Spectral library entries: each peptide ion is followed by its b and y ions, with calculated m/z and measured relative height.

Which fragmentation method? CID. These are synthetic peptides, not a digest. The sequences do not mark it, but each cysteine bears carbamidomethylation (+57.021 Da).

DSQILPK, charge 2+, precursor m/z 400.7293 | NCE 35
147.1128 / 50 (y1)
203.0663 / 210 (b2)
244.1656 / 999 (y2)
299.6998 / 190 (y5 2+)
331.1248 / 110 (b3)
343.2158 / 100 (y6 2+)
357.2496 / 460 (y3)
444.2089 / 300 (b4)
470.3337 / 370 (y4)
557.2930 / 529 (b5)
598.3923 / 320 (y5)
654.3457 / 40 (b6)

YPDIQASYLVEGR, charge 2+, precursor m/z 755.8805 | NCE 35
232.1404 / 80 (y2)
261.1234 / 30 (b2)
361.1830 / 140 (y3)
376.1503 / 250 (b3)
460.2514 / 190 (y4)
489.2344 / 180 (b4)
511.7669 / 20 (y9 2+)
568.3090 / 10 (y10 2+)
573.3355 / 190 (y5)
617.2930 / 200 (b5)
625.8224 / 10 (y11 2+)
674.3488 / 599 (y12 2+)
688.3301 / 150 (b6)
736.3988 / 220 (y6)
775.3621 / 50 (b7)
823.4308 / 599 (y7)
894.4680 / 849 (y8)
938.4254 / 40 (b8)
1022.5266 / 999 (y9)
1051.5095 / 50 (b9)
1135.6106 / 210 (y10)
1150.5779 / 60 (b10)
1250.6376 / 280 (y11)
1279.6205 / 70 (b11)
1347.6903 / 20 (y12)

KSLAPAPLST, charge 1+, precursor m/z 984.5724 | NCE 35
400.2554 / 70 (b4)
417.2344 / 500 (y4)
488.2715 / 40 (y5)
497.3082 / 30 (b5)
568.3453 / 490 (b6)
585.3243 / 999 (y6)
656.3614 / 290 (y7)
665.3981 / 30 (b7)
769.4454 / 80 (y8)
778.4822 / 430 (b8)
856.4775 / 80 (y9)
865.5142 / 569 (b9)

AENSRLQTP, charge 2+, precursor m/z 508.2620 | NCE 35
201.0870 / 43 (b2)
217.1183 / 391 (y2)
345.1768 / 43 (y3)
400.2065 / 22 (b7 2+)
408.2221 / 43 (y7 2+)
450.7303 / 695 (b8 2+)
458.2609 / 65 (y4)
558.2631 / 130 (b5)
614.3621 / 22 (y5)
671.3471 / 109 (b6)
701.3940 / 43 (y6)
799.4057 / 630 (b7)
815.4370 / 109 (y7)
900.4534 / 999 (b8)

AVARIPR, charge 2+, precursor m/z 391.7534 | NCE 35
171.1128 / 30 (b2)
175.1190 / 879 (y1)
199.6292 / 120 (b4 2+)
242.1499 / 999 (b3)
256.1712 / 10 (b5 2+)
271.1821 / 380 (y4 2+)
272.1717 / 460 (y2)
304.6976 / 20 (b6 2+)
306.7007 / 20 (y5 2+)
356.2348 / 340 (y6 2+)
385.2558 / 300 (y3)
511.3351 / 100 (b5)
541.3569 / 180 (y4)
608.3879 / 450 (b6)
711.4624 / 10 (y6)

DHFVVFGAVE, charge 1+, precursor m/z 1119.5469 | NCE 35
400.1616 / 70 (b3)
499.2299 / 60 (b4)
598.2984 / 220 (b5)
621.3243 / 30 (y6)
720.3926 / 20 (y7)
745.3668 / 190 (b6)
802.3882 / 140 (b7)
867.4611 / 10 (y8)
873.4254 / 759 (b8)
972.4938 / 999 (b9)
1004.5200 / 50 (y9)

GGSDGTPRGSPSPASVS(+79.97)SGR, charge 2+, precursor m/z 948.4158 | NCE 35
319.1725 / 40 (y3)
486.1708 / 20 (y4)
662.8039 / 110 (y13 2+)
672.2712 / 30 (y6)
711.3303 / 60 (y14 2+)
728.3322 / 50 (b8)
743.3083 / 20 (y7)
761.8541 / 20 (y15 2+)
785.3536 / 20 (b9)
790.3649 / 280 (y16 2+)
840.3611 / 90 (y8)
847.8783 / 20 (y17 2+)
861.3600 / 20 (b19 2+)
872.3857 / 90 (b10)
891.3943 / 999 (y18 2+)
927.3931 / 40 (y9)
969.4385 / 20 (b11)
1024.4459 / 50 (y10)
1056.4705 / 50 (b12)
1168.4994 / 40 (y12)
1224.5603 / 30 (b14)
1311.5924 / 20 (b15)
1410.6608 / 40 (b16)
1577.6592 / 10 (b17)